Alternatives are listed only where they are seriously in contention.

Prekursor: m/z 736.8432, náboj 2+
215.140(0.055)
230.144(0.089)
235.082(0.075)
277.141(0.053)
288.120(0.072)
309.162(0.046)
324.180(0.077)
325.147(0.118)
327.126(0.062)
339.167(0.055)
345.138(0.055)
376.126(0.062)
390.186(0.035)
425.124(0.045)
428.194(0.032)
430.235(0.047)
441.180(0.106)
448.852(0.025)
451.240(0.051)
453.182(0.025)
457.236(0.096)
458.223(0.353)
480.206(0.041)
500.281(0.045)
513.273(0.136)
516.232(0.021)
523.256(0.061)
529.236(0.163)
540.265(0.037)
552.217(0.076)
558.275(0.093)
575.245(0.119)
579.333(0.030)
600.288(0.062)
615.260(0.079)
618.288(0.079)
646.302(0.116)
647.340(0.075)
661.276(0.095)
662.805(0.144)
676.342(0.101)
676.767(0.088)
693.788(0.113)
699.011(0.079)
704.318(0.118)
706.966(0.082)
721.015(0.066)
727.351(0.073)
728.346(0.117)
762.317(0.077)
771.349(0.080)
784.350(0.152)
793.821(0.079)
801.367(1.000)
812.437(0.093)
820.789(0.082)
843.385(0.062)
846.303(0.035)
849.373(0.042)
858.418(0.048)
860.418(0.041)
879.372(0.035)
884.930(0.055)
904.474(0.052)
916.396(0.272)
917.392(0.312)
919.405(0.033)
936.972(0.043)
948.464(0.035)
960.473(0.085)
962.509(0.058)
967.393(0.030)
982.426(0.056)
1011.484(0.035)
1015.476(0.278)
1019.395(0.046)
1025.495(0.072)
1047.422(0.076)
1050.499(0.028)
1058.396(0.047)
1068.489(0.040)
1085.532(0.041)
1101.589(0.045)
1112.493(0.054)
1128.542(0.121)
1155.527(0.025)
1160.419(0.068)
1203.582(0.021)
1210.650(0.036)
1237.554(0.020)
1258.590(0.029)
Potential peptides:
#1 NTELVDPSFQWH: 0.90
Modified residues: none; Molecular formula: C67H93N17O21; Share of listed intensity explained: 37%; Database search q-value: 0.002; Species: Mus musculus; Cleavage: one end was not made by the enzyme
Annotation:
327.13	b3-H2O
345.14	b3
453.18	y3-NH3
458.22	b4
540.27	b5-NH3
646.30	int(PSFQW)
704.32	y5
784.35	y6-NH3
801.37	y6
916.40	y7
917.39	y7 iso1
1015.48	y8
1128.54	y9

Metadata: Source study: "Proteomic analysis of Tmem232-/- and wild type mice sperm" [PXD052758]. The specimen is from Mus musculus. Sample details: material: sperm from caudal epididymis; time: 8 weeks old; multiplexed genotypes: Tmem232 knockout and wild type. Enzymatic digestion was performed using trypsin. Analysis was carried out on timsTOF Pro. Note that fragments of known charge are reported as if singly charged.